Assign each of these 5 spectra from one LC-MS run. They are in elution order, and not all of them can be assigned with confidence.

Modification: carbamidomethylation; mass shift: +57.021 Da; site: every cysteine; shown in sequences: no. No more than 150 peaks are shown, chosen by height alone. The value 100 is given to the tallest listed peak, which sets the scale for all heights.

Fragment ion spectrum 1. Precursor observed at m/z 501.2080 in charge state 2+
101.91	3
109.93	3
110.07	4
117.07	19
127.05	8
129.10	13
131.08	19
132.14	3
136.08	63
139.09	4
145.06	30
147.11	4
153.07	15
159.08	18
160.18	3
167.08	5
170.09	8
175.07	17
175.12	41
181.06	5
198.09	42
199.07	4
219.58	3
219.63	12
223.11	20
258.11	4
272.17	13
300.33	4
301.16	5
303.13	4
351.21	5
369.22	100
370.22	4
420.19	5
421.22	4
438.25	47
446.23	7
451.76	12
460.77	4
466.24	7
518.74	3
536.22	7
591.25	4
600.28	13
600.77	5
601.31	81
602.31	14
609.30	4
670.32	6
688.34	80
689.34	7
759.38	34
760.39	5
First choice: GSASYS[+79.9663]PPR
Probability correct: 99%
Labelled peaks: 117.07 a2, 127.05 b2-H2O, 131.08 internal-SA-CO, 136.08 Imm-Y, 145.06 b2, 159.08 internal-SA, 175.12 y1, 198.09 b3-H2O, 219.63 y4-H3PO4(2+), 272.17 y2, 301.16 y5-H3PO4(2+), 303.13 b4, 351.21 y3-H2O, 369.22 y3, 438.25 y4-H3PO4, 536.22 y4, 601.31 y5-H3PO4, 602.31 y5-H3PO4 M+1, 688.34 y6-H3PO4, 689.34 y6-H3PO4 M+1, 759.38 y7-H3PO4, 760.39 y7-H3PO4 M+1

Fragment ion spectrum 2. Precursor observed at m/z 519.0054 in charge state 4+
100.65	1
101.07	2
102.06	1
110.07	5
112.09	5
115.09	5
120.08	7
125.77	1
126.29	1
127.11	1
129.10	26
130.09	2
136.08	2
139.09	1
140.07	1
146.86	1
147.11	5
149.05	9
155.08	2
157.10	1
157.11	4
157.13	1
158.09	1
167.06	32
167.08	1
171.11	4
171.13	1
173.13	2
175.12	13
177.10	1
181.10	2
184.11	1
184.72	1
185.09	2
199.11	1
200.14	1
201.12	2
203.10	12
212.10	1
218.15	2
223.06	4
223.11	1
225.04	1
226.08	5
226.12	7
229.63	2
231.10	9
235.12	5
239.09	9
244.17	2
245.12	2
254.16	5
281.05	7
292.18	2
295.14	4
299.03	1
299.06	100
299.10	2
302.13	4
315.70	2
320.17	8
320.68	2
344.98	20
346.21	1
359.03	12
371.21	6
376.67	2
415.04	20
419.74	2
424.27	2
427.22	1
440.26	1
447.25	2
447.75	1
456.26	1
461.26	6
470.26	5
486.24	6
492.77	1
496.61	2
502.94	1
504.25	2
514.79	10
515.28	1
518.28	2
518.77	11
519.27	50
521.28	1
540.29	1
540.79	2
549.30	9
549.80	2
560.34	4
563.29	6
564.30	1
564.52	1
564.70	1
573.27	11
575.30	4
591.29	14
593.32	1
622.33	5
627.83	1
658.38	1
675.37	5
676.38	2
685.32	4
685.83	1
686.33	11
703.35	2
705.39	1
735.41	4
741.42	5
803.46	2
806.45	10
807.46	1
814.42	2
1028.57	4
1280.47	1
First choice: RYPSSISSS[+79.9663]PQKDLTQAK
Probability correct: 95%
Labelled peaks: 101.07 Imm-Q, 112.09 Imm-R-NH3, 129.10 y1-H2O, 130.09 y1-NH3, 136.08 Imm-Y, 147.11 y1, 200.14 y2-H2O, 201.12 y2-NH3, 218.15 y2, 292.18 a2, 320.17 b2, 346.21 y3, 447.25 y4, 486.24 b4-H2O, 504.25 b4, 514.79 y9(2+), 549.30 y10-H3PO4(2+), 549.80 y10-H3PO4(2+) M+1, 560.34 y5, 563.29 a5, 564.30 a5 M+1, 573.27 b5-H2O, 591.29 b5, 675.37 y6, 685.32 y12(2+), 685.83 y12(2+) M+1, 803.46 y7, 1028.57 y9

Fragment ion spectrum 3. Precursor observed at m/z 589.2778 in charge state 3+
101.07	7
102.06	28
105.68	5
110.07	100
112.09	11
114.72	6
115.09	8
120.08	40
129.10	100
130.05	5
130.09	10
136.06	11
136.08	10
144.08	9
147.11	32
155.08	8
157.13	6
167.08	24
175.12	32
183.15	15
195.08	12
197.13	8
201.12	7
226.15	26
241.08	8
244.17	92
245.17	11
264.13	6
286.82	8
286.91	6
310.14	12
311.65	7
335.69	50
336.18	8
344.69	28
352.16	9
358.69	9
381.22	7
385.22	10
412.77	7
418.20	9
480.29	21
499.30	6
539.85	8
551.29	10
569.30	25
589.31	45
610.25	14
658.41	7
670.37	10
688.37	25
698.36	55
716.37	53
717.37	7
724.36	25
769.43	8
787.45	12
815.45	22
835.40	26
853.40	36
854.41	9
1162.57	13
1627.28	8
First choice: ETRIS[+79.9663]FVEEDVHPK
Probability correct: 85%
Other contenders: ET[+79.9663]RISFVEEDVHPK (prob. 15%)
Too few site-determining ions to place the modification firmly.
Labelled peaks under the best match: 102.06 a1, 110.07 Imm-H, 112.09 Imm-R-NH3, 120.08 Imm-F, 129.10 y1-H2O, 130.09 y1-NH3, 147.11 y1, 226.15 y2-H2O, 244.17 y2, 245.17 y2 M+1, 352.16 internal-DVH, 358.69 b6-H3PO4(2+), 381.22 y3, 418.20 y7-H2O(2+), 480.29 y4, 569.30 b5-H3PO4, 716.37 b6-H3PO4, 717.37 b6-H3PO4 M+1, 724.36 y6, 815.45 b7-H3PO4, 835.40 y7-H2O, 853.40 y7, 854.41 y7 M+1

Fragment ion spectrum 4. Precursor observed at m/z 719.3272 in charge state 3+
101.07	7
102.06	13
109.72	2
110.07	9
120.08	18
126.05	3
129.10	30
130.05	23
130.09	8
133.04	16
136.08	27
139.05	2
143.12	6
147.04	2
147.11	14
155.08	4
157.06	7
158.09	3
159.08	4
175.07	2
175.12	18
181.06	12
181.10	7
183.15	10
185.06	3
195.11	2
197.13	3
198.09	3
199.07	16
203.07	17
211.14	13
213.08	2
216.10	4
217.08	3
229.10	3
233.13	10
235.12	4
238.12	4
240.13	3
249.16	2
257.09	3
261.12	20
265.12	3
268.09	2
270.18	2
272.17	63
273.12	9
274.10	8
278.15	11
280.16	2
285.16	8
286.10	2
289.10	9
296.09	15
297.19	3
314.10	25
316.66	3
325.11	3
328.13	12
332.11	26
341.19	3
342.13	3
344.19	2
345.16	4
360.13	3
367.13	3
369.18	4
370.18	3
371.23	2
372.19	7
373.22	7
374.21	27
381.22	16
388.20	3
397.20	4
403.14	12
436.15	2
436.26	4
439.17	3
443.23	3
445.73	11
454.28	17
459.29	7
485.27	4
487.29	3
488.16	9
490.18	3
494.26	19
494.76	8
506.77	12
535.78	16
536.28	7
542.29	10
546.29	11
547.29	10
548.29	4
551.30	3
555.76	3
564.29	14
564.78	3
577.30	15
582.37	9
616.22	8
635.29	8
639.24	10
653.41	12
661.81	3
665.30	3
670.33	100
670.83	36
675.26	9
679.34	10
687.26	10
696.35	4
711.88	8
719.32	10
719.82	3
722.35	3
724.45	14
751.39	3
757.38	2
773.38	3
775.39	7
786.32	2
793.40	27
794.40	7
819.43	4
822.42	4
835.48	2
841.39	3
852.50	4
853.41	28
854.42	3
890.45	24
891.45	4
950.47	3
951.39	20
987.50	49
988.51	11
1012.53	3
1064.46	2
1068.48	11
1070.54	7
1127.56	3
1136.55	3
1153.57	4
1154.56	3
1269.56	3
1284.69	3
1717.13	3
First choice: [+42.0106]-SSDASQGVITT[+79.9663]PPPPSMPHK
Probability correct: 98%
Labelled peaks: 101.07 Imm-Q, 102.06 a1, 110.07 Imm-H, 129.10 y1-H2O, 130.05 b1, 130.09 y1-NH3, 147.11 y1, 199.07 b2-H2O, 217.08 b2, 270.18 internal-GVI, 273.12 internal-SQG, 274.10 internal-SDA, 285.16 internal-QGV, 314.10 b3-H2O, 332.11 b3, 372.19 internal-SQGV, 381.22 y3, 388.20 y7-H2O(2+), 397.20 y7(2+), 403.14 b4, 445.73 y8(2+), 490.18 b5, 494.26 y9(2+), 494.76 y9(2+) M+1, 535.78 y10-H3PO4(2+), 536.28 y10-H3PO4(2+) M+1, 635.29 y11(2+), 675.26 b7, 696.35 y6, 719.32 precursor(3+), 775.39 y7-H2O, 793.40 y7, 794.40 y7 M+1, 890.45 y8, 891.45 y8 M+1, 987.50 y9, 988.51 y9 M+1, 1070.54 y10-H3PO4, 1269.56 y11, 1284.69 y12-H3PO4

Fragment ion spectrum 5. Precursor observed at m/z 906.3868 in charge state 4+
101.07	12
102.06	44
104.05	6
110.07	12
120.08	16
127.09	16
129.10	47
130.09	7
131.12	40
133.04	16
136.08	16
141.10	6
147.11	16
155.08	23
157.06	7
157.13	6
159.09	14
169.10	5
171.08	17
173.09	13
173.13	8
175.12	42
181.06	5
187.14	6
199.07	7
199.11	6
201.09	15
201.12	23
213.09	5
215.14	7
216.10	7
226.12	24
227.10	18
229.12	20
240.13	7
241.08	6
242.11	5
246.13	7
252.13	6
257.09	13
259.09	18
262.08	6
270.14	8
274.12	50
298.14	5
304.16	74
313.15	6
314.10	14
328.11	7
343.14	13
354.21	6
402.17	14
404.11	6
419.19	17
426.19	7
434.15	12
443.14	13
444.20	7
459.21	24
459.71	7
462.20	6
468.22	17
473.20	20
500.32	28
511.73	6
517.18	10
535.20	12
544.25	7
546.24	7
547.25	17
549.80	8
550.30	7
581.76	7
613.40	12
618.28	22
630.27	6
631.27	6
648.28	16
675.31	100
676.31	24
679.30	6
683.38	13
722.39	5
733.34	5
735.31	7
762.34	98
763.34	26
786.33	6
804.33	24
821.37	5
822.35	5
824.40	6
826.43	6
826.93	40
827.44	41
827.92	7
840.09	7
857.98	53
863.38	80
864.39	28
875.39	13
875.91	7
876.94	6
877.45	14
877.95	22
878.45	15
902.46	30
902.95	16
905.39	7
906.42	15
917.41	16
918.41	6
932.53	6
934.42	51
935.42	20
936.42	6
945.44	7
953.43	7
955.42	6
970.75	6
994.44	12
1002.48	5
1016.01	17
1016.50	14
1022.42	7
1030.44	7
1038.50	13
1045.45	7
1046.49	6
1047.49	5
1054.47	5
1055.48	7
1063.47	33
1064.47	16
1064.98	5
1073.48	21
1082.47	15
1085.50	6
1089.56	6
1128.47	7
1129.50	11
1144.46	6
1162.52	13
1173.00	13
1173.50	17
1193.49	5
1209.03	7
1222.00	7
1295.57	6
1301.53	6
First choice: LCCTLSSLSSAAETGRDPLDS[+79.9663]EEEATSGAQDER
Probability correct: 45%
Other contenders: LCCTLSSLSSAAET[+79.9663]GRDPLDSEEEATSGAQDER (prob. 25%); LCCTLSSLSS[+79.9663]AAETGRDPLDSEEEATSGAQDER (prob. 15%); LCCTLSSLS[+79.9663]SAAETGRDPLDSEEEATSGAQDER (prob. 5%)
Too few site-determining ions to place the modification firmly.
Labelled peaks under the best match: 101.07 Imm-Q, 102.06 Imm-E, 133.04 Imm-C(cam), 175.12 y1, 216.10 internal-SGA, 246.13 a2, 274.12 b2, 304.16 y2, 419.19 y3, 434.15 b3, 462.20 internal-CTLS, 517.18 b4-H2O, 535.20 b4, 547.25 y4, 618.28 y5, 630.27 b5-H2O, 648.28 b5, 675.31 y6, 676.31 y6 M+1, 735.31 b6, 762.34 y7, 763.34 y7 M+1, 804.33 b7-H2O, 822.35 b7, 863.38 y8, 864.39 y8 M+1, 917.41 b8-H2O, 918.41 b8-H2O M+1, 934.42 y9, 935.42 y9 M+1, 936.42 y9 M+2, 1045.45 y10-H2O, 1063.47 y10, 1064.47 y10 M+1, 1162.52 b11-H2O, 1173.00 y22-H3PO4(2+), 1173.50 y22-H3PO4(2+) M+1, 1222.00 y22(2+), 1295.57 y25-H3PO4(2+)

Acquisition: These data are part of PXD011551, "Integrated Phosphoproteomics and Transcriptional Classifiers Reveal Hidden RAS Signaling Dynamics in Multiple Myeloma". organism=Homo sapiens. Protein digestion was performed with trypsin. The measurements used Q Exactive Plus as the mass spectrometer and HCD for fragmentation.